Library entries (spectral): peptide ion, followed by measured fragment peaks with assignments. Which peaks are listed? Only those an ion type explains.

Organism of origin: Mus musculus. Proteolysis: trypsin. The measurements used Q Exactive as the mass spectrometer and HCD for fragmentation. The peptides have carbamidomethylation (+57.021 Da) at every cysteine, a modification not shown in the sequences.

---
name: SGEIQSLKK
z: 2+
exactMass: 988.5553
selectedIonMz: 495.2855
mz: [84.045, 84.082, 86.097, 101.072, 101.108, 102.056, 117.066, 129.103, 130.087, 145.061, 147.113, 274.104, 275.209, 414.253, 451.771, 475.324, 586.358, 603.385, 716.470]
int: [6, 52, 25, 5, 7, 10, 7, 94, 45, 20, 100, 29, 7, 5, 11, 11, 6, 18, 18]
assignment: ["imm(E-H2O)", "imm(K-NH3)", "imm(L/I)", "imm(Q)", "imm(K)", "imm(E)", "a2", "y1-H2O", "y1-NH3", "b2", "y1", "b3", "y2", "y7-H2O²⁺", "y8²⁺", "y4", "y5-NH3", "y5", "y6"]
Probability correct: 0.99

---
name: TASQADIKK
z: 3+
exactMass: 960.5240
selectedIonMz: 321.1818
mz: [74.061, 84.045, 84.082, 86.097, 88.040, 101.072, 129.103, 130.087, 131.082, 145.098, 147.113, 155.082, 159.076, 173.092, 194.650, 216.098, 242.187, 257.199, 275.208, 287.137, 342.707, 343.199, 388.293, 395.228, 430.746, 503.321, 574.357, 685.388, 702.417]
int: [79, 36, 58, 85, 9, 36, 100, 31, 7, 91, 45, 5, 8, 28, 25, 36, 9, 5, 20, 6, 7, 15, 17, 26, 9, 11, 40, 7, 6]
assignment: ["y1²⁺", "imm(Q-NH3)", "imm(K-NH3)", "imm(L/I)", "imm(D)", "imm(Q)", "y1-H2O", "y1-NH3", "internal AS-CO", "a2", "y1", "b2-H2O", "internal AS", "b2", "y3²⁺", "internal SQ", "internal IK", "y2-H2O", "y2", "internal ASQ", "y6-H2O²⁺", "y6-NH3²⁺", "y3", "y7²⁺", "y8²⁺", "y4", "y5", "y6-NH3", "y6"]
Probability correct: 0.99

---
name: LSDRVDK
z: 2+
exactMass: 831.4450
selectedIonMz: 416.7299
mz: [72.082, 84.082, 86.097, 129.103, 130.087, 147.113, 173.129, 201.124, 259.159, 262.141, 298.139, 360.188, 407.726, 472.249, 517.312, 543.326, 571.321, 632.337, 686.346, 701.357, 719.369]
int: [13, 17, 100, 16, 14, 27, 10, 6, 1, 3, 1, 7, 6, 3, 3, 1, 1, 4, 3, 1, 7]
assignment: ["imm(V)", "imm(K-NH3)", "imm(L/I)", "y1-H2O", "y1-NH3", "y1", "a2", "b2", "y4²⁺", "y2", "b3-H2O", "y6²⁺", "precursor-H2O²⁺", "b4", "y4", "a5", "b5", "y5", "b6", "y6-H2O", "y6"]
Probability correct: 0.99

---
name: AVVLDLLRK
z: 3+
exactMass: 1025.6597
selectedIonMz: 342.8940
mz: [72.082, 84.081, 86.097, 143.118, 171.114, 185.165, 201.124, 213.160, 229.120, 379.250, 416.302, 428.785, 529.383, 644.411, 757.492]
int: [99, 7, 71, 100, 12, 50, 8, 12, 5, 8, 6, 24, 7, 65, 20]
assignment: ["imm(V)", "imm(K-NH3)", "imm(L/I)", "a2", "b2", "internal VL-CO", "internal LD-CO", "internal VL", "internal LD", "y6²⁺", "y3", "y7²⁺", "y4", "y5", "y6"]
Probability correct: 0.98

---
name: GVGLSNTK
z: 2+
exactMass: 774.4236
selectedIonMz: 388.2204
mz: [60.045, 72.082, 74.061, 84.082, 86.097, 129.103, 130.087, 143.118, 147.113, 157.098, 171.113, 173.129, 201.124, 214.120, 248.162, 362.204, 379.214, 449.238, 619.343]
int: [2, 25, 1, 10, 25, 100, 7, 5, 10, 18, 2, 2, 7, 3, 3, 2, 6, 8, 8]
assignment: ["imm(S)", "imm(V)", "imm(T)", "imm(K-NH3)", "imm(L/I)", "a2", "y1-NH3", "internal GL-CO", "y1", "b2", "internal GL", "internal LS-CO", "internal LS", "b3", "y2", "y3", "precursor-H2O²⁺", "y4", "y6"]
Probability correct: 0.99